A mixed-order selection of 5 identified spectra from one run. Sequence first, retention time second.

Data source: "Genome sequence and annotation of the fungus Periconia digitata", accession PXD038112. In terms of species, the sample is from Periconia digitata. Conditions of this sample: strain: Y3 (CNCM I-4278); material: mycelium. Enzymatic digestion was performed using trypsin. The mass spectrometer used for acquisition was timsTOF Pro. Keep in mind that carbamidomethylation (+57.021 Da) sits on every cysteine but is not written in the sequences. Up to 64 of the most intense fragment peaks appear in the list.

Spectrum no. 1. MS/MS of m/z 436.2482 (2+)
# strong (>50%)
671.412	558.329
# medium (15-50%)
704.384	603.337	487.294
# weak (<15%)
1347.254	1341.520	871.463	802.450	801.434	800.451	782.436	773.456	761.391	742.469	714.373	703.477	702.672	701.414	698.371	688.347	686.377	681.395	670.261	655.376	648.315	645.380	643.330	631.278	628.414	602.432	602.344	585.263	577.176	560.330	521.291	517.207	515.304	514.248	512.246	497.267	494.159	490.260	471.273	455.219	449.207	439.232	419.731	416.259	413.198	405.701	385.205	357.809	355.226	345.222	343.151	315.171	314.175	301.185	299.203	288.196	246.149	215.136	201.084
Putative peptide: AELAAAIGR, probability 0.99
Marked peaks: 201.084: b2, 345.222: y3, 385.205: b4, 416.259: y4, 487.294: y5, 558.329: y6, 671.412: y7, 782.436: y8-H2O, 800.451: y8
RT (min): 16.9

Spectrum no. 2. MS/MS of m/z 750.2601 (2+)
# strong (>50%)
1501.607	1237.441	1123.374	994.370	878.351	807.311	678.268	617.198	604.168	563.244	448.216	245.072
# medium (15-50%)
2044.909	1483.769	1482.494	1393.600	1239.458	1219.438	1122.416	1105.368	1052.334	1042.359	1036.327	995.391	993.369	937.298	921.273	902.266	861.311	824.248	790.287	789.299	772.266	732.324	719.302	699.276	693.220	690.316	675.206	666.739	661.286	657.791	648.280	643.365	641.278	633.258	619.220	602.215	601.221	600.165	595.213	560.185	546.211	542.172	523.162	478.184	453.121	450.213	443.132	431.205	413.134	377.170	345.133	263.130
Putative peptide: YNVADDEADEDED, probability 0.99
Marked peaks: 245.072: y2-H2O, 448.216: b4, 546.211: b5-NH3, 563.244: b5, 604.168: y5-H2O, 675.206: y6-H2O, 678.268: b6, 693.220: y6, 789.299: b7-H2O, 790.287: b7-NH3, 807.311: b7, 861.311: b8-NH3, 878.351: b8, 937.298: y8, 993.369: b9, 1122.416: b10, 1219.438: b11-H2O, 1237.441: b11
RT (min): 18.3

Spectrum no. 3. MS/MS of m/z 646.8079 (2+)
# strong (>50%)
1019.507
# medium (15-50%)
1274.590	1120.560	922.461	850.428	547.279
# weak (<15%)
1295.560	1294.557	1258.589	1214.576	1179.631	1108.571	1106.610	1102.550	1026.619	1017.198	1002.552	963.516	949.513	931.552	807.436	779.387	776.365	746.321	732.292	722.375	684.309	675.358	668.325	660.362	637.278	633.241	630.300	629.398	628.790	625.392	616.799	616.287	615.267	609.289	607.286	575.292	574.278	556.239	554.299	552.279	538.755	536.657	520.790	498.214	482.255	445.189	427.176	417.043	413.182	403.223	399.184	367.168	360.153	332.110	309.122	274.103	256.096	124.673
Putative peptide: [Carbamyl]-ETPDFIGSEVR, probability 0.90
Marked peaks: 256.096: b2-H2O, 274.103: b2, 360.153: internal-PDF, 403.223: y3, 547.279: y5, 552.279: y10-NH3++, 633.241: b5, 660.362: y6, 746.321: b6, 807.436: y7, 922.461: y8, 1019.507: y9, 1102.550: y10-H2O, 1120.560: y10
RT (min): 32.2

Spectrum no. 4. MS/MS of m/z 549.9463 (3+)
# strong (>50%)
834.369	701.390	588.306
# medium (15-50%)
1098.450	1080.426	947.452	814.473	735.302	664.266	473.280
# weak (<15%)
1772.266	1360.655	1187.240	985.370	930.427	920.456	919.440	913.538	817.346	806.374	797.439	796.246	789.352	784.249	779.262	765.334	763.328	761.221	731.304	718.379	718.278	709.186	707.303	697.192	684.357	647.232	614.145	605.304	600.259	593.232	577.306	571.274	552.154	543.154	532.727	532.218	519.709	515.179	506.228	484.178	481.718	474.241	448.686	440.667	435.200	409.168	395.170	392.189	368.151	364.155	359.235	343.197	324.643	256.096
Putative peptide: NDPHEAAVLIDNAIR, probability 0.99
Marked peaks: 359.235: y3, 368.151: b7++, 473.280: y4, 571.274: y5-NH3, 588.306: y5, 593.232: b5, 605.304: internal-PHEAAV, 647.232: b6-NH3, 664.266: b6, 684.357: y6-NH3, 701.390: y6, 707.303: a7, 718.278: b7-NH3, 735.302: b7, 797.439: y7-NH3, 806.374: a8, 814.473: y7, 817.346: b8-NH3, 834.369: b8, 913.538: y8, 930.427: b9-NH3, 947.452: b9, 1360.655: b13
RT (min): 28.7

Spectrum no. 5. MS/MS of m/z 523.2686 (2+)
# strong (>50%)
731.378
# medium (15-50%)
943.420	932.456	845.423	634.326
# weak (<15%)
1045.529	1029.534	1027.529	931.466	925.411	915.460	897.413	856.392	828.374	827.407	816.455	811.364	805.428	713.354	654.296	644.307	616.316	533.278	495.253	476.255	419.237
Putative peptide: LSNPTGGFRP, probability 0.99
Marked peaks: 419.237: y3, 476.255: y4, 495.253: b5-H2O, 533.278: y5, 616.316: y6-H2O, 634.326: y6, 731.378: y7, 827.407: y8-H2O, 845.423: y8, 932.456: y9, 1045.529: precursor
RT (min): 17.9